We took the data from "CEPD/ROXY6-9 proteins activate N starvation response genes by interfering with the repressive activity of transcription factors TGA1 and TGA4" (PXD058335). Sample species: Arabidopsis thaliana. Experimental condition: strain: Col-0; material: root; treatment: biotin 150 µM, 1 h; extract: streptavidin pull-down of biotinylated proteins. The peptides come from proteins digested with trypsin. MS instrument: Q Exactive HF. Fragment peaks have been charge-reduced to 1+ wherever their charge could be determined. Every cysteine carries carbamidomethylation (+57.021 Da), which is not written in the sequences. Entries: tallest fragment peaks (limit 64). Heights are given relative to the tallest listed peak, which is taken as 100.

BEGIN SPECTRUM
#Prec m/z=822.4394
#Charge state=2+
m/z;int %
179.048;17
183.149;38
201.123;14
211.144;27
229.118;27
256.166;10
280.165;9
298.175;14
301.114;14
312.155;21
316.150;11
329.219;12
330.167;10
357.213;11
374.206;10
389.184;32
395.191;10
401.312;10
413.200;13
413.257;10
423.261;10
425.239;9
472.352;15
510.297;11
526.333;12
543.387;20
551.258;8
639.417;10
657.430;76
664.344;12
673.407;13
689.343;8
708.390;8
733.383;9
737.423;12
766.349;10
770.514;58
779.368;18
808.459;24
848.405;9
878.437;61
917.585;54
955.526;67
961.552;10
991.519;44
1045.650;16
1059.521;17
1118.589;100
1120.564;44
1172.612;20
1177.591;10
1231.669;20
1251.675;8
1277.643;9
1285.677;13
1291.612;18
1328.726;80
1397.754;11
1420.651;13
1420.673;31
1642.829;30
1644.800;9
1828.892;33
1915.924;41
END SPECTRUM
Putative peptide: IDSPIYFANISYIK
Confidence in the match: 0.99
Modified residues: none
Mass error: +2.2 ppm
Share of listed intensity explained: 32%
Order not shown by the fragments: I1-D2, N9-I10, Y12-K14
Peak identities:
201.123  a2
229.118  b2
280.165  int. SPI-H2O
298.175  int. SPI
316.150  b3
374.206  int. PIY
395.191  b4-H2O
413.200  b4
423.261  y3
510.297  y4
689.343  b6
708.390  y12^2
737.423  y6
808.459  y7
955.526  y8
1118.589  y9
1231.669  y10
1328.726  y11
1397.754  y12-H2O